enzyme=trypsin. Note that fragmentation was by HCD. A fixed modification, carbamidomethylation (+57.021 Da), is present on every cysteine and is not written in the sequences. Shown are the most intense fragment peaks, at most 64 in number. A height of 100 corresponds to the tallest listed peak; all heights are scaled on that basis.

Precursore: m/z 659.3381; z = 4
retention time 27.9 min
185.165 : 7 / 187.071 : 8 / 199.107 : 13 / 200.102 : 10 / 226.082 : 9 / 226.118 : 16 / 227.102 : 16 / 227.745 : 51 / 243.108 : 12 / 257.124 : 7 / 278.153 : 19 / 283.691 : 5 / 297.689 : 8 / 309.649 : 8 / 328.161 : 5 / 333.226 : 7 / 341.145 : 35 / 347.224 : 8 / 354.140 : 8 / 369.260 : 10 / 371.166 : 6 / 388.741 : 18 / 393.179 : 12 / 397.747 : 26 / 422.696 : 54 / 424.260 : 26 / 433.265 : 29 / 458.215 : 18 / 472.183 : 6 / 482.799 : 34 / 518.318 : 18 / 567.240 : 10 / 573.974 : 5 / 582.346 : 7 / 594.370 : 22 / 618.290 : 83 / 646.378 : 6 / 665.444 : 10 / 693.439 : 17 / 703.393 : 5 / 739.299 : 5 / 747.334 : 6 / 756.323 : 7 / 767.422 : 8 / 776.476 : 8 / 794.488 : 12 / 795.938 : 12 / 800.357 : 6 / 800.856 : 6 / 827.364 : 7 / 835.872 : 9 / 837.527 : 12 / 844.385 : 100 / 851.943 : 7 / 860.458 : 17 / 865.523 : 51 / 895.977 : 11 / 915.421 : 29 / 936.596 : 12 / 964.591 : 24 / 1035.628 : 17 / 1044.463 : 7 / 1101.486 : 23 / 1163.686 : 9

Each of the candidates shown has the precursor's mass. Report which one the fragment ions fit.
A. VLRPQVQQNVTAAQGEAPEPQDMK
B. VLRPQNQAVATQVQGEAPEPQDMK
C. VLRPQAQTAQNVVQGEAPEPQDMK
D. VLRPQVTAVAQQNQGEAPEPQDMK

Answer D: VLRPQVTAVAQQNQGEAPEPQDMK. Matched b and y ions stand at 21 for A, 19 for B, 19 for C and 34 for D.

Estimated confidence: 99%
Assignments: y2 +MK (278.153), y3 +D (393.179), y5 +PQ (618.290), y5 2+ (309.649), y6 +E (747.334), y7 +P (844.385), y7 2+ (422.696), y8 +A (915.421), y8 2+ (458.215), y9 +E (1044.463), y10 +G (1101.486), y14 2+ (800.357), y15 2+ +A (835.872), b3 +VLR (369.260), b5 +PQ (594.370), b5 2+ (297.689), b6 +V (693.439), b6 2+ (347.224), b7 +T (794.488), b7 2+ (397.747), b8 +A (865.523), b8 2+ (433.265), b9 +V (964.591), b9 2+ (482.799), b10 +A (1035.628), b10 2+ (518.318), b11 +Q (1163.686), b11 2+ (582.346), b12 2+ +Q (646.378), b13 2+ +N (703.393), b14 2+ +Q (767.422), b15 2+ +G (795.938), b16 2+ +E (860.458), b17 2+ +A (895.977), y7-NH3 (827.364), b7-H2O (776.476), b7-H2O 2+ (388.741), b8-H2O 2+ (424.260), b16-NH3 2+ (851.943), a2 (185.165), a6 (665.444), a8 (837.527), a9 (936.596), internal-GE (187.071), internal-PE-CO (199.107), internal-AQ (200.102), internal-PQ (226.118), internal-PE (227.102), internal-QN (243.108), internal-QQ (257.124), internal-AQQ (328.161), internal-PQD (341.145), internal-QQN (371.166), internal-PQDM (472.183), internal-PEPQD (567.240), y14 2+ iso1 (800.856)